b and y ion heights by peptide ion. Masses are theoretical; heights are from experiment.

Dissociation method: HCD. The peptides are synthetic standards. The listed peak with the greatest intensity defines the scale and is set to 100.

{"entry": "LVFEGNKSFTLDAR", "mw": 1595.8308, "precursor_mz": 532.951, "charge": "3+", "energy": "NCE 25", "peakList": [[175.119, 0.4, "y1"], [213.160, 16.7, "b2"], [237.637, 0.3, "y4^2"], [246.156, 12.5, "y2"], [288.161, 0.7, "y5^2"], [360.228, 1.3, "b3"], [361.183, 2.4, "y3"], [361.695, 0.2, "y6^2"], [394.719, 0.1, "b7^2"], [438.235, 0.2, "b8^2"], [469.259, 0.6, "y8^2"], [474.267, 2.6, "y4"], [489.271, 0.6, "b4"], [511.769, 0.1, "b9^2"], [526.280, 0.8, "y9^2"], [554.791, 12.3, "y10^2"], [562.293, 0.2, "b10^2"], [575.315, 4.7, "y5"], [619.312, 11.0, "y11^2"], [660.335, 0.1, "b6"], [676.348, 0.2, "b12^2"], [692.846, 100.0, "y12^2"], [722.383, 2.5, "y6"], [742.381, 9.4, "y13^2"], [788.430, 0.2, "b7"], [809.415, 4.5, "y7"], [875.462, 0.7, "b8"], [937.510, 0.8, "y8"], [1022.531, 0.4, "b9"], [1051.553, 0.1, "y9"], [1108.575, 0.7, "y10"], [1237.617, 0.1, "y11"]]}

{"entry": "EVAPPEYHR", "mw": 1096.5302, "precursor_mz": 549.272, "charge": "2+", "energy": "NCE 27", "peakList": [[175.119, 3.4, "y1"], [229.118, 12.7, "b2"], [300.155, 3.4, "b3"], [312.178, 1.6, "y2"], [351.172, 6.1, "y5^2"], [397.208, 0.5, "b4"], [399.698, 100.0, "y6^2"], [435.217, 18.7, "y7^2"], [475.241, 3.0, "y3"], [484.751, 0.4, "y8^2"], [604.284, 1.9, "y4"], [701.337, 29.0, "y5"], [798.389, 37.9, "y6"], [869.426, 16.1, "y7"], [923.426, 0.3, "b8"]]}

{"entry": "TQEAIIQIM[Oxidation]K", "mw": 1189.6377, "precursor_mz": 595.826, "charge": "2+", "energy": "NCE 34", "peakList": [[147.113, 7.3, "y1"], [230.114, 100.0, "b2"], [294.148, 38.3, "y2"], [324.691, 0.6, "y5^2"], [359.156, 29.0, "b3"], [407.232, 34.4, "y3"], [430.193, 18.3, "b4"], [535.291, 26.1, "y4"], [543.277, 4.9, "b5"], [648.375, 41.6, "y5"], [656.361, 1.3, "b6"], [761.459, 18.0, "y6"], [832.496, 22.0, "y7"], [961.539, 31.5, "y8"]]}

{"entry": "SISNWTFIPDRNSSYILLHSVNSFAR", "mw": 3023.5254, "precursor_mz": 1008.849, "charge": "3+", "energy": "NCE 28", "peakList": [[175.119, 11.4, "y1"], [201.123, 20.8, "b2"], [246.156, 3.4, "y2"], [288.155, 4.3, "b3"], [393.224, 2.3, "y3"], [402.198, 9.3, "b4"], [459.233, 54.7, "y8^2"], [480.257, 3.8, "y4"], [515.775, 16.5, "y9^2"], [572.317, 14.6, "y10^2"], [588.278, 10.1, "b5"], [594.299, 12.3, "y5"], [628.859, 6.8, "y11^2"], [689.325, 5.5, "b6"], [693.368, 19.6, "y6"], [710.391, 2.9, "y12^2"], [780.400, 69.2, "y7"], [803.386, 6.1, "b14^2"], [836.394, 4.5, "b7"], [884.918, 15.9, "b15^2"], [917.459, 100.0, "y8"], [932.495, 28.3, "y16^2"], [941.460, 11.5, "b16^2"], [949.478, 6.2, "b8"], [998.002, 7.1, "b17^2"], [1030.543, 45.6, "y9"], [1038.535, 69.3, "y18^2"], [1046.531, 12.1, "b9"], [1054.544, 6.0, "b18^2"], [1095.077, 17.1, "y19^2"], [1123.074, 9.9, "b19^2"], [1143.627, 23.1, "y10"], [1166.590, 3.7, "b20^2"], [1168.611, 32.2, "y20^2"], [1219.135, 42.9, "y21^2"], [1256.711, 5.2, "y11"], [1312.174, 11.5, "y22^2"], [1369.196, 5.2, "y23^2"]]}

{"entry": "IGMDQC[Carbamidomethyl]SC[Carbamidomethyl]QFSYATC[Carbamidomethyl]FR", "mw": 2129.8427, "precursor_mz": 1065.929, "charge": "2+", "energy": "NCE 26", "peakList": [[175.119, 23.7, "y1"], [322.187, 22.9, "y2"], [417.180, 24.0, "b4"], [482.218, 49.1, "y3"], [545.239, 10.0, "b5"], [583.266, 84.8, "y4"], [654.303, 100.0, "y5"], [705.269, 8.8, "b6"], [817.366, 42.9, "y6"], [857.842, 24.6, "y13^2"], [904.398, 86.7, "y7"], [1009.387, 13.3, "y16^2"], [1051.467, 60.0, "y8"], [1080.391, 21.3, "b9"], [1179.525, 25.2, "y9"], [1227.459, 12.3, "b10"], [1339.556, 31.1, "y10"], [1426.588, 40.5, "y11"], [1586.619, 26.5, "y12"]]}

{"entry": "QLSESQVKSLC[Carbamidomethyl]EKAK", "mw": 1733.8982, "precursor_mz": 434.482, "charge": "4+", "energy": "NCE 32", "peakList": [[147.113, 44.4, "y1"], [218.150, 33.2, "y2"], [242.150, 5.3, "b2"], [318.163, 8.6, "y5^2"], [346.245, 14.8, "y3"], [354.871, 5.3, "y9^3"], [418.221, 15.9, "y7^2"], [426.568, 19.4, "y11^3"], [475.287, 25.5, "y4"], [482.268, 42.7, "y8^2"], [494.259, 3.9, "b9^2"], [531.802, 30.6, "y9^2"], [595.832, 10.7, "y10^2"], [635.318, 42.3, "y5"], [639.348, 100.0, "y11^2"], [703.869, 10.4, "y12^2"], [747.385, 20.7, "y13^2"], [748.402, 23.1, "y6"], [772.384, 5.0, "b7"], [835.434, 67.0, "y7"], [963.529, 20.0, "y8"], [1062.598, 11.2, "y9"]]}

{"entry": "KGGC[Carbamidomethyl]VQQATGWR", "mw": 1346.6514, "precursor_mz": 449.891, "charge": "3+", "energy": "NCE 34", "peakList": [[175.119, 40.5, "y1"], [186.124, 1.6, "b2"], [202.092, 0.6, "b4^2"], [209.614, 0.5, "y3^2"], [243.145, 3.7, "b3"], [251.626, 2.2, "b5^2"], [260.137, 5.3, "y4^2"], [315.655, 11.1, "b6^2"], [361.198, 10.1, "y2"], [379.684, 2.8, "b7^2"], [403.176, 42.5, "b4"], [415.203, 3.6, "b8^2"], [418.220, 44.2, "y3"], [502.244, 54.9, "b5"], [519.267, 100.0, "y4"], [590.305, 48.5, "y5"], [630.303, 26.5, "b6"], [718.363, 25.3, "y6"], [758.361, 6.6, "b7"], [829.398, 4.6, "b8"], [846.422, 1.3, "y7"]]}

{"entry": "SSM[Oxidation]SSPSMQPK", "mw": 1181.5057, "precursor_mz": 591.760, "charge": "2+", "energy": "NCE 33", "peakList": [[147.113, 5.5, "y1"], [175.071, 8.0, "b2"], [244.166, 43.1, "y2"], [322.107, 14.1, "b3"], [344.178, 8.8, "y6^2"], [372.224, 7.8, "y3"], [387.694, 1.0, "y7^2"], [409.139, 3.0, "b4"], [496.171, 1.4, "b5"], [503.265, 6.3, "y4"], [504.728, 3.4, "y9^2"], [548.244, 0.8, "y10^2"], [590.297, 9.7, "y5"], [687.349, 100.0, "y6"], [774.381, 31.8, "y7"], [861.413, 51.2, "y8"], [1008.449, 4.6, "y9"]]}